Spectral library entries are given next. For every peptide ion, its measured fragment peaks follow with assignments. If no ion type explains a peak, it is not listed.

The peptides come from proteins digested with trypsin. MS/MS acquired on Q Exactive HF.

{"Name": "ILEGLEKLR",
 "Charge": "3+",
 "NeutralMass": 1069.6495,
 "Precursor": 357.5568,
 "ms2": [[175.120, 69, "y1"], [199.181, 100, "a2"], [208.653, 6, "y3++"], [227.177, 40, "b2"], [264.168, 12, "y4-H2O++"], [416.300, 41, "y3"], [545.341, 76, "y4"], [658.423, 36, "y5"]]}
Probability: 90%

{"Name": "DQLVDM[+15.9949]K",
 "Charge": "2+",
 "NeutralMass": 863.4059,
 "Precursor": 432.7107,
 "ms2": [[129.103, 67, "y1-H2O"], [147.113, 39, "y1"], [226.083, 23, "b2-H2O"], [227.066, 38, "b2-NH3"], [230.150, 75, "y2-CH4SO"], [244.093, 88, "b2"], [294.147, 100, "y2"], [345.177, 51, "y3-CH4SO"], [409.174, 37, "y3"], [444.246, 43, "y4-CH4SO"], [508.243, 31, "y4"], [557.328, 66, "y5-CH4SO"], [621.328, 19, "y5"]]}
Probability: 99%